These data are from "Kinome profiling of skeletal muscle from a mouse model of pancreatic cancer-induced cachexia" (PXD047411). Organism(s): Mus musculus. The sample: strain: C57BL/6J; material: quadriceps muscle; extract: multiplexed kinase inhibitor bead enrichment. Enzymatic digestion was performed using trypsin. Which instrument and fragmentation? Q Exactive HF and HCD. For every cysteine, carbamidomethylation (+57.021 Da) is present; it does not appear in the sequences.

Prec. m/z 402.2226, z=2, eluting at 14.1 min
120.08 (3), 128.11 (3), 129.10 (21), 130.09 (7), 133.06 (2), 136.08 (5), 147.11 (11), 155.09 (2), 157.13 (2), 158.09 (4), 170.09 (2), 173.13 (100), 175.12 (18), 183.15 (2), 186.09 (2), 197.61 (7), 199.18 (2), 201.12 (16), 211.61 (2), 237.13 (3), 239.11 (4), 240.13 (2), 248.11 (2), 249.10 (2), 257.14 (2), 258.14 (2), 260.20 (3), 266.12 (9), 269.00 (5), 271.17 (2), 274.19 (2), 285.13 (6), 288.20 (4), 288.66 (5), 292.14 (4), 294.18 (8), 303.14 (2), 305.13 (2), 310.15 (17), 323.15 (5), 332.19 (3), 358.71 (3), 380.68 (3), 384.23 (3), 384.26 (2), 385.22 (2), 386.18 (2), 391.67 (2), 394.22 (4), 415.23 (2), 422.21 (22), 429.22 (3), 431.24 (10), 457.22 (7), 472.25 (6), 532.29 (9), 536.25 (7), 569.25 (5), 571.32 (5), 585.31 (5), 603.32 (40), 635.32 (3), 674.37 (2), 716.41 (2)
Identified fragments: 147.11 y1 +K, 294.18 y2 +F, 431.24 y3 +H, 532.29 y4 +T, 603.32 y5 +A, 716.41 y6 +L, 358.71 y6++, 201.12 b2 +SL, 129.10 y1-H2O, 130.09 y1-NH3, 585.31 y5-H2O, 173.13 a2, 239.11 internal TH, 257.14 internal HF-CO, 285.13 internal HF, 292.14 internal ATH-H2O, 310.15 internal ATH, 386.18 internal THF, 457.22 internal ATHF, 120.08 immonium F
Possible sequences:
1) SLATHFK	very high
Elemental formula: C37H58N10O10
Bond coverage: 6 of 6
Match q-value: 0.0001
Organism: Mus musculus
Residues whose order the peaks leave open: none